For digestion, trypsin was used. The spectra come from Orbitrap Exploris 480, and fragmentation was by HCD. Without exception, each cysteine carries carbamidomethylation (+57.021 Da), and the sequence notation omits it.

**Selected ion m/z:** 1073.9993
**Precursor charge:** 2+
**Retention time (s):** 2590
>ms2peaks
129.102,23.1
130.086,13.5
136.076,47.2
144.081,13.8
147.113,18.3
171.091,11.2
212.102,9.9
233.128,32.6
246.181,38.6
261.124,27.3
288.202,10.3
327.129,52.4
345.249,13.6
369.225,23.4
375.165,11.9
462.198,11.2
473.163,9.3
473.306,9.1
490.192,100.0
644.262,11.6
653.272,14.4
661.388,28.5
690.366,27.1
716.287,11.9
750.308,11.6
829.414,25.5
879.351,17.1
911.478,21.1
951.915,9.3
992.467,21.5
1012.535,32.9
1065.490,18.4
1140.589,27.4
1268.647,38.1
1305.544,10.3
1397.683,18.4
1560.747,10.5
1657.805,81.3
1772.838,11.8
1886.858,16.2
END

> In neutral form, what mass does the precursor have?
The m/z less the proton mass (1.00728), all multiplied by 2, is 2145.984 Da.

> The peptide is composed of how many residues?
Number of residues: 18.

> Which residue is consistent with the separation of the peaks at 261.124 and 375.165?
Spacing 114.041 -> asparagine (N), residue mass 114.043.

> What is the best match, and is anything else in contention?
YPNDPYEQQTSYSTQVVK
Confidence: 0.99
Close rivals: none found

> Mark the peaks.
m/z 129.102: y1-H2O
m/z 130.086: y1-NH3
m/z 136.076: immonium Y
m/z 147.113: y1
m/z 212.102: int(PN)
m/z 233.128: a2
m/z 246.181: y2
m/z 261.124: b2
m/z 327.129: int(PND)
m/z 345.249: y3
m/z 375.165: b3
m/z 462.198: a4
m/z 473.163: b4-NH3
m/z 473.306: y4
m/z 490.192: b4
m/z 661.388: y6
m/z 716.287: int(PNDPYE)
m/z 750.308: b6
m/z 879.351: b7
m/z 911.478: y8
m/z 992.467: y17^2
m/z 1012.535: y9
m/z 1065.490: prec-NH3^2
m/z 1140.589: y10
m/z 1268.647: y11
m/z 1305.544: b11-H2O
m/z 1397.683: y12
m/z 1560.747: y13
m/z 1657.805: y14
m/z 1772.838: y15
m/z 1886.858: y16

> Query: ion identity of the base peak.
m/z 490.192 represents b4, namely the first 4 residues (YPND), charge 1+.

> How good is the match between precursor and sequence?
m/z calculated: 1074.0000. Resulting error: -0.7 ppm.

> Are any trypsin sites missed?
No site was missed.

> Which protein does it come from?
Oleosin 1 (OLEO1, A0A0R0EDR0, Glycine max), residues 16 to 33.